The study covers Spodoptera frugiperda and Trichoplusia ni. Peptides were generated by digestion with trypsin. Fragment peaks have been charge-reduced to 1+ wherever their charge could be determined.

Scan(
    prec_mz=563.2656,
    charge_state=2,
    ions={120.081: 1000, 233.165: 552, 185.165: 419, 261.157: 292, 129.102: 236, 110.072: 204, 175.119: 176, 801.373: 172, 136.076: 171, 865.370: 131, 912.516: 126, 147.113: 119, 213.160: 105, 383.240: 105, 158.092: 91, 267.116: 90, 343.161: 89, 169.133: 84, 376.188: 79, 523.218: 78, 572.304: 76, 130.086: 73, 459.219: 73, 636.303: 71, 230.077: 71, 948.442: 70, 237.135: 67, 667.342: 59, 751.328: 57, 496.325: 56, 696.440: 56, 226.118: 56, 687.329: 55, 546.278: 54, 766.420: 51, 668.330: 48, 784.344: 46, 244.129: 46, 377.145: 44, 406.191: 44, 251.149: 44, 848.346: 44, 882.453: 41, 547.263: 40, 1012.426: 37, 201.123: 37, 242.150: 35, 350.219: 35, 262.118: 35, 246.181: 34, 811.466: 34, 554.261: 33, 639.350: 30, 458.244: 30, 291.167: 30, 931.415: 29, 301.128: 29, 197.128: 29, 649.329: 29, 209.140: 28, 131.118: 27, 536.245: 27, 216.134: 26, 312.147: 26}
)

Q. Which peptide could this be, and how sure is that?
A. LFNDLM[+15.9949]DNK (0.99)

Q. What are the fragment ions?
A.
120.081	immonium F
129.102	y1-H2O
130.086	y1-NH3
147.113	y1
230.077	internal ND
233.165	a2
244.129	y2-NH3
261.157	b2
262.118	internal FN
343.161	internal NDL
376.188	y3
377.145	internal FND
459.219	y4-CH4SO
523.218	y4
554.261	precursor-H2O^2
572.304	y5-CH4SO
636.303	y5
687.329	y6-CH4SO
751.328	y6
801.373	y7-CH4SO
848.346	b7-NH3
865.370	b7
948.442	y8-CH4SO
1012.426	y8

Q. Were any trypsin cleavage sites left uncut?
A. Missed sites: 0.